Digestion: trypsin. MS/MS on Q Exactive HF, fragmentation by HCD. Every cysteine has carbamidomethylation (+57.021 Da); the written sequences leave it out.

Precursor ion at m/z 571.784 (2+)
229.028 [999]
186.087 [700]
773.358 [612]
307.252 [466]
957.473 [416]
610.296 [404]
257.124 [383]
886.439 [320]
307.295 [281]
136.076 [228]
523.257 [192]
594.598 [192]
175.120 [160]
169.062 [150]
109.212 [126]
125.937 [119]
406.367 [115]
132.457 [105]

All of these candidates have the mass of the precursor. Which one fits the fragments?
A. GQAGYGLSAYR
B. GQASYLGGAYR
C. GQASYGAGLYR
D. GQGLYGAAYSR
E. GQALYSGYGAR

Best fit: E
Counting the matched b and y ions gives 5 for A, 6 for B, 5 for C, 3 for D and 8 for E.

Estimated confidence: firm
Ions assigned: immonium Y at 136.076, b2-NH3 at 169.062, y1 at 175.120, b2 at 186.087, b3 at 257.124, y5 at 523.257, y6 at 610.296, y7 at 773.358, y8 at 886.439, y9 at 957.473